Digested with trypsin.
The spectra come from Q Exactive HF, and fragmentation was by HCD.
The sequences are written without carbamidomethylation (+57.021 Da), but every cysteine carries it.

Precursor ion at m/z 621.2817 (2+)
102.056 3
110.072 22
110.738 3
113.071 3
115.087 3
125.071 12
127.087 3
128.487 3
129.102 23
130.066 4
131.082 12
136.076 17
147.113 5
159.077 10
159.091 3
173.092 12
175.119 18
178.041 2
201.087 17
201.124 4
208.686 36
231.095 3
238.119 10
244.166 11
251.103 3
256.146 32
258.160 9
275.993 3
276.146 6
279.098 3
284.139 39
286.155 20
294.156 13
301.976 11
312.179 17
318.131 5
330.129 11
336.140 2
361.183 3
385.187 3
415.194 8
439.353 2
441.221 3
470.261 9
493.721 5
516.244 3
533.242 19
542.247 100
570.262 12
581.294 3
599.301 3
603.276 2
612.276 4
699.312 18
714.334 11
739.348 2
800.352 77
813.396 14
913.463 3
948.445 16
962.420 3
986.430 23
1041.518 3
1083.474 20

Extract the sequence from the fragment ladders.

The precursor appears at m/z 621.2817 with charge 2+; its neutral mass is 1240.549 Da.

y ions read from the C-terminal end; the starting point is water plus a proton (19.018):
y1 175.119: +156.101 = R
y2 312.179: +137.060 = H
y3 441.221: +129.042 = E
y4 570.262: +129.041 = E
y5 699.312: +129.050 = E
y6 800.352: +101.040 = T
y7 986.430: +186.078 = W
What remains between the final y ion and the whole peptide (MH+)? 255.13 = unidentified residues

What the steps support is {255.13}WTEEEHR; they leave the rest open.

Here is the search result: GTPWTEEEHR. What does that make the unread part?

GTP weighs 255.122, for the gap of 255.13.
The peptide's calculated mass is 1240.547 Da.

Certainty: secure, 99%
Annotation: 102.06 is immonium E, 110.07 is immonium H, 131.08 is a2, 159.08 is b2, 159.09 is immonium W, 175.12 is y1, 238.12 is b3-H2O, 256.15 is int. PW-CO, 284.14 is int. PW, 312.18 is y2, 385.19 is int. TPW, 441.22 is y3, 493.72 is y7++, 533.24 is y8-H2O++, 542.25 is y8++, 570.26 is y4, 612.28 is prec-H2O++, 699.31 is y5, 800.35 is y6, 986.43 is y7
Probable co-eluting peptide: AEEVVDEPEPK, 2+, precursor 621.30. Ions: 147.11 is y1, 201.09 is b2, 244.17 is y2, 330.13 is b3, 470.26 is y4, 599.30 is y5, 714.33 is y6, 813.40 is y7, 1041.52 is y9